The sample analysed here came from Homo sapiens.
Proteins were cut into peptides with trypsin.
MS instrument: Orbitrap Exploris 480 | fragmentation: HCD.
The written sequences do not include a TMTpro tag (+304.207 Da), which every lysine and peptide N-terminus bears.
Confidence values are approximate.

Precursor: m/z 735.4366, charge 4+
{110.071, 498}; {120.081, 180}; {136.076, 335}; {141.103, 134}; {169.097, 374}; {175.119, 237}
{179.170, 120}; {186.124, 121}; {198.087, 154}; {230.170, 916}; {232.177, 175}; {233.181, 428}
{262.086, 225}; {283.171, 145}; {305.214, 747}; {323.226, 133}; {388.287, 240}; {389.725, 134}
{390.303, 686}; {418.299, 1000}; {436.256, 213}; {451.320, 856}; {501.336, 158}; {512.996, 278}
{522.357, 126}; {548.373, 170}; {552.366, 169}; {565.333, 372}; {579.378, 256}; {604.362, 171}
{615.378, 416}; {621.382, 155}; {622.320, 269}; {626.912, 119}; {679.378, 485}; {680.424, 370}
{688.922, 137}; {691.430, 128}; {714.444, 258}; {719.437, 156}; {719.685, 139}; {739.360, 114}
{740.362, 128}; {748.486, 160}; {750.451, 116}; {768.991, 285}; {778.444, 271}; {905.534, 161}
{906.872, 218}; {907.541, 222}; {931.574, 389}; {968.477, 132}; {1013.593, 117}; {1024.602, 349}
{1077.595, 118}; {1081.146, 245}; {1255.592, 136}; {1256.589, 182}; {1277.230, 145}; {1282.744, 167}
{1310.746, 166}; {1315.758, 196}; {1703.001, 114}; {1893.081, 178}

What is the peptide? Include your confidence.
IM(ox)NVIGEPIDERGPIKTK
Probability: 99%

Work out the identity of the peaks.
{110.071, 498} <?>; {120.081, 180} <?>; {136.076, 335} <?>; {141.103, 134} <?>; {169.097, 374} <?>; {175.119, 237} <?>
{179.170, 120} <?>; {186.124, 121} <?>; {198.087, 154} <?>; {230.170, 916} <?>; {232.177, 175} <?>; {233.181, 428} <?>
{262.086, 225} <?>; {283.171, 145} <?>; {305.214, 747} <whole tag>; {323.226, 133} <?>; {388.287, 240} <?>; {389.725, 134} <?>
{390.303, 686} <a1>; {418.299, 1000} <b1>; {436.256, 213} <?>; {451.320, 856} <y1>; {501.336, 158} <b2-CH4SO>; {512.996, 278} <y8(3+)>
{522.357, 126} <?>; {548.373, 170} <?>; {552.366, 169} <y2>; {565.333, 372} <b2>; {579.378, 256} <?>; {604.362, 171} <?>
{615.378, 416} <b3-CH4SO>; {621.382, 155} <y11(3+)>; {622.320, 269} <?>; {626.912, 119} <?>; {679.378, 485} <b3>; {680.424, 370} <?>
{688.922, 137} <?>; {691.430, 128} <?>; {714.444, 258} <b4-CH4SO>; {719.437, 156} <precursor-CH4SO(4+)>; {719.685, 139} <precursor-CH4SO(4+) M+1>; {739.360, 114} <?>
{740.362, 128} <?>; {748.486, 160} <?>; {750.451, 116} <a4>; {768.991, 285} <y8(2+)>; {778.444, 271} <b4>; {905.534, 161} <?>
{906.872, 218} <?>; {907.541, 222} <?>; {931.574, 389} <y11(2+)>; {968.477, 132} <?>; {1013.593, 117} <b7-CH4SO>; {1024.602, 349} <y13(2+)>
{1077.595, 118} <b7>; {1081.146, 245} <y14(2+)>; {1255.592, 136} <?>; {1256.589, 182} <?>; {1277.230, 145} <?>; {1282.744, 167} <?>
{1310.746, 166} <?>; {1315.758, 196} <?>; {1703.001, 114} <?>; {1893.081, 178} <?>

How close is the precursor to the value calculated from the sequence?
Theoretical m/z 735.4359; mass error +1.0 ppm.